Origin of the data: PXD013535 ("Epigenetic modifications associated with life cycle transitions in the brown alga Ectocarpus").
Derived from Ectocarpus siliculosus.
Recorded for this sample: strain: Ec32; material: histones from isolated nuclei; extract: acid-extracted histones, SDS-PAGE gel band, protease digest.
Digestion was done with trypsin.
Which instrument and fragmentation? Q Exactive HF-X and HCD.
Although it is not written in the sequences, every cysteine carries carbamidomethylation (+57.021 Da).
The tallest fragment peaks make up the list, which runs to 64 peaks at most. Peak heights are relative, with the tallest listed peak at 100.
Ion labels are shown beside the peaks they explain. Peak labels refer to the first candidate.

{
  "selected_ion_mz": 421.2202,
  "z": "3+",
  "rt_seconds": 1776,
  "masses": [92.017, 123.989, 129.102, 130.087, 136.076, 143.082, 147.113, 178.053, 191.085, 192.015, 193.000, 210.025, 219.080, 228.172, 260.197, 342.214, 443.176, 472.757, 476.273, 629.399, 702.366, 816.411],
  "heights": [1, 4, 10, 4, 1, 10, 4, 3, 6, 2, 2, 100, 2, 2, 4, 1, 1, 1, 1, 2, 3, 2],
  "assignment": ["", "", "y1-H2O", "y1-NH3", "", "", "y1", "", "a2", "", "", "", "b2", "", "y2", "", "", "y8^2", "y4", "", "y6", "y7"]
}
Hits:
1. SMVKNPETN(deam)LK	probable
Modifications: deamidation on N9; Formula: C53H92N14O19S; Monoisotopic mass: 1260.6384 Da; Error: +0.3 ppm; Bond coverage: 7 of 10; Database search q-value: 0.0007; Source protein: Glyceraldehyde-3-phosphate dehydrogenase (GAP, D7FSU9); Residues: 63-73; Protein's organism: Ectocarpus siliculosus; Precursor neutral mass: 1260.639 Da